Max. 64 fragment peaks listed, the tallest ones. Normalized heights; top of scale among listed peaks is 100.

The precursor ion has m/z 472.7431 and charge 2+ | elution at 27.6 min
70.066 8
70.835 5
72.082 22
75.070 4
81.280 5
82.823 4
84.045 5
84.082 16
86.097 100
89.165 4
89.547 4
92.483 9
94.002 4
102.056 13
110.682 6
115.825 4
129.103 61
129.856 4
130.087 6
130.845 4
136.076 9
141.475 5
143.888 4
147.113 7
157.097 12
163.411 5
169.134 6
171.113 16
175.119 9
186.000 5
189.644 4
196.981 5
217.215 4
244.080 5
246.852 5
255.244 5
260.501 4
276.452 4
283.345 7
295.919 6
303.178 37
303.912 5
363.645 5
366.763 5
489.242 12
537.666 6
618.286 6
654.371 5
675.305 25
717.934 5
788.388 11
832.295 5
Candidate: GVLGEADQR
Confidence in the match: 99%
Lower-ranked matches: -
Precursor error: -0.7 ppm
Share of listed intensity explained: 61%
Cleavages seen: 6 of 8
Protein match: Alanine--tRNA ligase (AARS, A0A8C4ETP0)
Location: 653-661
Protein's organism: Dicentrarchus labrax
Precursor neutral mass: 943.472 Da
Stretches of unproven order: G1-V2, A6-D7
Marked peaks: V immonium 72.082; E-H2O immonium 84.045; L/I immonium 86.097; E immonium 102.056; a2 129.103; b2 157.097; int LG 171.113; y1 175.119; y2 303.178; y4 489.242; y5 618.286; y6 675.305; y7 788.388

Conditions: Taxon: Dicentrarchus labrax. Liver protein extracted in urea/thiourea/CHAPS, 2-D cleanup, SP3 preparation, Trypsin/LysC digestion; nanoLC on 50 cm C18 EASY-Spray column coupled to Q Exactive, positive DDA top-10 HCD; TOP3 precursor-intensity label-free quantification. The sample: material: liver; time: 85 days of feeding. Proteins were proteolysed with trypsin. Mass spectrometer: Q Exactive.